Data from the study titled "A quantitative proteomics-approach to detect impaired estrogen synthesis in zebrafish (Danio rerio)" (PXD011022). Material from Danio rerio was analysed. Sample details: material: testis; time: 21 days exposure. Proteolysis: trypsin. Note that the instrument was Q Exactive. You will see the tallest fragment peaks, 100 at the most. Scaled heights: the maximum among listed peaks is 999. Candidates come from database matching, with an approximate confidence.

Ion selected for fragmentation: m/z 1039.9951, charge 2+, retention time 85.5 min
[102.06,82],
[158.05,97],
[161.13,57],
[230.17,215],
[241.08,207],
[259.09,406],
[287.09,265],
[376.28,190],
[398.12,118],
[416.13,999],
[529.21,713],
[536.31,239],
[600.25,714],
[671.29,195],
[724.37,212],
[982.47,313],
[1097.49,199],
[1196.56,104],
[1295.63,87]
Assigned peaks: 376.28 y1 +K(tmt), 536.31 y2 +C(cam), 724.37 y4 +GM, 982.47 y7 +NGS, 1097.49 y8 +D, 1196.56 y9 +V, 1295.63 y10 +V, 158.05 b1 +(ac)-D, 287.09 b2 +E, 416.13 b3 +E, 529.21 b4 +I, 600.25 b5 +A, 671.29 b6 +A, 398.12 b3-H2O, 259.09 a2, 102.06 E immonium, 230.17 whole tag
Best candidate: (ac)-DEEIAALVVDNGSGMC(cam)K(tmt)
Confidence in the match: near certain, 99%
Other possibilities: none
PTMs: acetylation on the N-terminus, carbamidomethylation on C16 and a TMT 6/10/11-plex tag on K17
Formula: C83[13C]4H144N21[15N]O32S2
Backbone bonds with an ion: 13 of 16
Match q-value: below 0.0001
Order taken from the database: N11-S13, G14-M15